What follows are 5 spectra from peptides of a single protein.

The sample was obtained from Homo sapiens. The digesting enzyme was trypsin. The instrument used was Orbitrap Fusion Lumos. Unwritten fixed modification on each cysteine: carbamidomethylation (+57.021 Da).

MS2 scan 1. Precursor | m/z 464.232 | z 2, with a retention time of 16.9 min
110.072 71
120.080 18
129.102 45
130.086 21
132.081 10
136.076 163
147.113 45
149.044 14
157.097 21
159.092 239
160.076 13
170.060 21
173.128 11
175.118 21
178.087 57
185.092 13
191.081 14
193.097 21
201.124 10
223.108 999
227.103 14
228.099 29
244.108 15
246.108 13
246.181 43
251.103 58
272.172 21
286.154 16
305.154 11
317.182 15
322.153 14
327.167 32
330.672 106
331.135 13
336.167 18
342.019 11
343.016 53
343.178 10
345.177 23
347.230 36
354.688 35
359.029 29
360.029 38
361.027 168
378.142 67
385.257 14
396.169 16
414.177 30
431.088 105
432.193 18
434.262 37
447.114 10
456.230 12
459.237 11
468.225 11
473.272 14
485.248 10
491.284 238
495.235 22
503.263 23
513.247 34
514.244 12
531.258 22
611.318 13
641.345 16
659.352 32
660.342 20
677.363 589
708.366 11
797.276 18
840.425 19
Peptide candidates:
1) SYWGSTVK (99%)
Peaks accounted for: 147.11 -> y1; 246.18 -> y2; 347.23 -> y3; 434.26 -> y4; 491.28 -> y5; 677.36 -> y6; 840.43 -> y7; 251.10 -> b2; 129.10 -> y1-H2O; 130.09 -> y1-NH3; 473.27 -> y5-H2O; 659.35 -> y6-H2O; 660.34 -> y6-NH3; 330.67 -> y6-NH3++; 223.11 -> a2; 173.13 -> int(TV-CO); 201.12 -> int(TV); 228.10 -> int(GST-H2O); 244.11 -> int(WG); 246.11 -> int(GST); 345.18 -> int(GSTV); 136.08 -> imm. Y; 159.09 -> imm. W

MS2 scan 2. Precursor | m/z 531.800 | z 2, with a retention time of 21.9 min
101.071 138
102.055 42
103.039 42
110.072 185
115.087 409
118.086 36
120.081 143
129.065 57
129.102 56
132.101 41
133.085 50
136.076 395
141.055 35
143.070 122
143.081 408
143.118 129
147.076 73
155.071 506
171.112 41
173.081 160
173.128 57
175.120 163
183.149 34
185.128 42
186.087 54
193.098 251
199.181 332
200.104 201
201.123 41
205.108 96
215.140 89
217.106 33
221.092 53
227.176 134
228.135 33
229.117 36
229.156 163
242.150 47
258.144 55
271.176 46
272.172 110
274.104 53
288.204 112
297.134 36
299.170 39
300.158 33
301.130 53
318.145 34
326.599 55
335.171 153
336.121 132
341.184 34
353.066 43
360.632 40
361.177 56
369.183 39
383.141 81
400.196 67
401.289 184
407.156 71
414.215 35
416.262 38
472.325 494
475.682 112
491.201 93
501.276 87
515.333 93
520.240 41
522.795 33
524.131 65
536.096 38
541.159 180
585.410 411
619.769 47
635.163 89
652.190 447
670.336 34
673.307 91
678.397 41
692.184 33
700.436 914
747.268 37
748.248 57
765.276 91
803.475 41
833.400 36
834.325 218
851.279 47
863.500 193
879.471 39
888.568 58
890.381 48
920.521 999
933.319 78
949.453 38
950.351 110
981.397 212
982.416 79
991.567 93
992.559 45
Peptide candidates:
1) AAGYDIALLR (99%)
Peaks accounted for: 175.12 -> y1; 288.20 -> y2; 401.29 -> y3; 472.33 -> y4; 585.41 -> y5; 700.44 -> y6; 863.50 -> y7; 920.52 -> y8; 991.57 -> y9; 143.08 -> b2; 200.10 -> b3; 271.18 -> y2-NH3; 115.09 -> a2; 522.80 -> precursor-H2O++; 101.07 -> int(AG-CO); 129.07 -> int(AG); 185.13 -> int(IA); 193.10 -> int(GY-CO); 199.18 -> int(LL-CO); 201.12 -> int(DI-CO); 221.09 -> int(GY); 227.18 -> int(LL); 229.12 -> int(DI); 300.16 -> int(DIA); 336.12 -> int(GYD); 407.16 -> int(AGYD); 136.08 -> imm. Y

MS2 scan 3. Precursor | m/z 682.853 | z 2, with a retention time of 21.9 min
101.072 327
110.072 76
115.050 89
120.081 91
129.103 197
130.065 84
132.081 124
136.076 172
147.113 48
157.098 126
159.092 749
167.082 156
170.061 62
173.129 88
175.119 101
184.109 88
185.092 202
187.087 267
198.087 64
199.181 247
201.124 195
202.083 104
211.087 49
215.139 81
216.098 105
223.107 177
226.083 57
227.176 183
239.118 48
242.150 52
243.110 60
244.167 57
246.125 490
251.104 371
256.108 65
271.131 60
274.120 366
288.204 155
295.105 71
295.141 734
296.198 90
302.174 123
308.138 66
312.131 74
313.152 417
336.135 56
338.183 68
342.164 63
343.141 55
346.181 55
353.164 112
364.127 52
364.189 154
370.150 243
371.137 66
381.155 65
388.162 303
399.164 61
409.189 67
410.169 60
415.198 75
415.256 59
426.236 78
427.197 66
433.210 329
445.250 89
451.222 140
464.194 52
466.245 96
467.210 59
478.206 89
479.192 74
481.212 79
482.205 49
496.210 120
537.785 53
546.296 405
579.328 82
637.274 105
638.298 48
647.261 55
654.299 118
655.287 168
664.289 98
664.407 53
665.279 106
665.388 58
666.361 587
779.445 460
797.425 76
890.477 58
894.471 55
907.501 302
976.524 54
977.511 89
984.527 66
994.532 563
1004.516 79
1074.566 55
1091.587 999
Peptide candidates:
1) SWPSQISLQYR (99%)
Peaks accounted for: 175.12 -> y1; 338.18 -> y2; 466.25 -> y3; 579.33 -> y4; 666.36 -> y5; 779.45 -> y6; 907.50 -> y7; 994.53 -> y8; 1091.59 -> y9; 546.30 -> y9++; 274.12 -> b2; 890.48 -> y7-NH3; 445.25 -> y7-H2O++; 976.52 -> y8-H2O; 977.51 -> y8-NH3; 1074.57 -> y9-NH3; 537.79 -> y9-NH3++; 256.11 -> b2-H2O; 353.16 -> b3-H2O; 246.13 -> a2; 295.14 -> int(PSQ-H2O); 313.15 -> int(PSQ); 426.24 -> int(PSQI); 101.07 -> imm. Q; 136.08 -> imm. Y; 159.09 -> imm. W

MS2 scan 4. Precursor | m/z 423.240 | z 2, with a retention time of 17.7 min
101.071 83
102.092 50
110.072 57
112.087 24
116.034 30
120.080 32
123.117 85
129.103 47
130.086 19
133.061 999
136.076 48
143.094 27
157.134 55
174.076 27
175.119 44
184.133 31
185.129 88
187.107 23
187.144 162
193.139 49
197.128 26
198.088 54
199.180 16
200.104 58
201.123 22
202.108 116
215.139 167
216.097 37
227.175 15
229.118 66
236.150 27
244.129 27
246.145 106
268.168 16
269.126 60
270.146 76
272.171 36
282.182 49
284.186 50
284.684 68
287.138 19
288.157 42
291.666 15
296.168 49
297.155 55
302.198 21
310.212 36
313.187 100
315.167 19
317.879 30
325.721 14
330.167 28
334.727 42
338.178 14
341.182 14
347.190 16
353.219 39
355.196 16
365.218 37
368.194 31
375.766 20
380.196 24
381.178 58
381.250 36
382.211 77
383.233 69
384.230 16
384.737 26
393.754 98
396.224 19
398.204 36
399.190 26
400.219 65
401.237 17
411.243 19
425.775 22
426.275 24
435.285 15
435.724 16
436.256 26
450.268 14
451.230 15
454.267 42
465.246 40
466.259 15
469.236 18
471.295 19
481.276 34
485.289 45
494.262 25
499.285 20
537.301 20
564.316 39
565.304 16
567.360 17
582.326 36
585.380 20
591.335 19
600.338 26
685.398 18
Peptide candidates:
1) LAQSVTLN (98%)
Peaks accounted for: 133.06 -> y1; 246.15 -> y2; 347.19 -> y3; 185.13 -> b2; 313.19 -> b3; 400.22 -> b4; 499.29 -> b5; 600.34 -> b6; 116.03 -> y1-NH3; 229.12 -> y2-NH3; 330.17 -> y3-NH3; 382.21 -> b4-H2O; 481.28 -> b5-H2O; 582.33 -> b6-H2O; 157.13 -> a2; 471.30 -> a5; 269.13 -> int(AQS-H2O); 270.15 -> int(SVT-H2O); 287.14 -> int(AQS); 288.16 -> int(SVT); 297.16 -> int(QSV-H2O); 315.17 -> int(QSV); 401.24 -> int(SVTL); 101.07 -> imm. Q

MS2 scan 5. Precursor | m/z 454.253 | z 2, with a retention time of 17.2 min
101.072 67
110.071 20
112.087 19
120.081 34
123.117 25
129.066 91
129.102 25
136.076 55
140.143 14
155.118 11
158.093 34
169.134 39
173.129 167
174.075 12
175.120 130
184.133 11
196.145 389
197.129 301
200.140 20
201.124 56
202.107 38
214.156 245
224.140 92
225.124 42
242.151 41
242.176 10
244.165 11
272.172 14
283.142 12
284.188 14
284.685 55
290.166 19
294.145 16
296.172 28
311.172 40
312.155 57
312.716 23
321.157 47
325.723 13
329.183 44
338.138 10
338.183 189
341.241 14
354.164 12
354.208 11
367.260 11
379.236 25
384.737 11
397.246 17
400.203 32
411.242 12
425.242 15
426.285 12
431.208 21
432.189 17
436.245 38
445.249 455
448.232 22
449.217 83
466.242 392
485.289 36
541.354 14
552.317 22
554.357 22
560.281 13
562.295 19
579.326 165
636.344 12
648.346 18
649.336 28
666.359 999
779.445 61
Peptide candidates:
1) QISLQYR (99%)
Peaks accounted for: 175.12 -> y1; 338.18 -> y2; 466.24 -> y3; 579.33 -> y4; 290.17 -> y4++; 666.36 -> y5; 779.45 -> y6; 242.15 -> b2; 329.18 -> b3; 158.09 -> y1-NH3; 321.16 -> y2-NH3; 448.23 -> y3-H2O; 449.22 -> y3-NH3; 562.30 -> y4-NH3; 648.35 -> y5-H2O; 649.34 -> y5-NH3; 224.14 -> b2-H2O; 225.12 -> b2-NH3; 311.17 -> b3-H2O; 312.16 -> b3-NH3; 425.24 -> b4-NH3; 552.32 -> b5-H2O; 101.07 -> a1; 214.16 -> a2; 445.25 -> precursor-H2O++; 173.13 -> int(IS-CO); 201.12 -> int(IS); 112.09 -> imm. R-NH3; 136.08 -> imm. Y

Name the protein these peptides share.
Chymotrypsin-like elastase family member 1 (CELA1, Q9UNI1).

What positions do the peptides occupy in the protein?
SWPSQISLQYR (29-39), QISLQYR (33-39), AAGYDIALLR (107-116), LAQSVTLN (117-124), SYWGSTVK (180-187).

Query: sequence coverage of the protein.
37 out of 258 residues (14%).